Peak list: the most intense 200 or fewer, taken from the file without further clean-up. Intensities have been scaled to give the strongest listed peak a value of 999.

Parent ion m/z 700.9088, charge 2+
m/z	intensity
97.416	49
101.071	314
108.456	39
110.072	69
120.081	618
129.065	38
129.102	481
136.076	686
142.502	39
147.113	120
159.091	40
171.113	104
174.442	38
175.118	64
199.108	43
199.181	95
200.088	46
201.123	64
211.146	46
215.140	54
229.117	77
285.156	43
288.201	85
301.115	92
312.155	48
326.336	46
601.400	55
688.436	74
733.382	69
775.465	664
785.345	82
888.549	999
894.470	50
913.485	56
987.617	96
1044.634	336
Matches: {"LDQGVLSSSIILR": "99%"}
Calculated monoisotopic mass: 1399.8035 Da | Mass error: -0.3 ppm | Bond coverage: 9 of 12 | Measured neutral mass: 1399.803 Da
Fragment annotation: [(101.071, "imm(Q)"), (175.118, "y1"), (201.123, "a2"), (229.117, "b2"), (285.156, "QGV internal"), (288.201, "y2"), (301.115, "DQG internal"), (601.400, "y5"), (688.436, "y6"), (775.465, "y7"), (888.549, "y8"), (987.617, "y9"), (1044.634, "y10")]

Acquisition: Material from Nitrososphaera viennensis EN76 was analysed. Experimental condition: strain: EN76; material: cells; treatment: copper limitation (TETA chelator); time: 13 days; extract: TRIzol protein extract. Proteins were subjected to digestion with trypsin. Mass spectrometer: Q Exactive Plus. Fragment peaks have been charge-reduced to 1+ wherever their charge could be determined.